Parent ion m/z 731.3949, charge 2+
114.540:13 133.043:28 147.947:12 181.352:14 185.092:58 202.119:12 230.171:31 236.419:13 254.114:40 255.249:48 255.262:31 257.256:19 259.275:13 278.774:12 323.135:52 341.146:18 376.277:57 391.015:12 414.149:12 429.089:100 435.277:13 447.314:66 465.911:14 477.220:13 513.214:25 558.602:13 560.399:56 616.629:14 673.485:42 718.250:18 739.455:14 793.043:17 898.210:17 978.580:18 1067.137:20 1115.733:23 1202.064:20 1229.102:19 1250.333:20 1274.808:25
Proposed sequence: [Acetyl]-AAC[Carbamidomethyl]SVEELLAK[TMT6plex], very strong, 99%
Modified residues: acetylation on the N-terminus, carbamidomethylation on C3 and a TMT 6/10/11-plex tag on K11 | Elemental formula: C60[13C]4H109N14[15N]O21S | Precursor mass error: +0.3 ppm | Explained intensity: 35% | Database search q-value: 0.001 | Protein match: Ribosome biogenesis regulatory protein (A0A3Q2D8N1) | Residues: 2-12 | Organism: Cyprinodon variegatus | Measured neutral mass: 1460.775 Da | Order taken from the database: A1-A2, C3-E7
Fragment ions: 447.314 [y2], 185.092 [b2], 376.277 [y1], 560.399 [y3], 673.485 [y4], 230.171 [cleaved tag], 133.043 [imm(C(cam))], 513.214 [b5-H2O], 414.149 [b4-H2O]

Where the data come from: The material is from Cyprinodon variegatus. Recorded for this sample: run type: fraction series; material: liver; sex: male; TMT mix: 5 ethinyl estradiol 100 ng/L pools and 5 solvent control (DMSO) pools; time: 7 days exposure. Protease: trypsin. Measurements were performed with LTQ Orbitrap Elite as the instrument.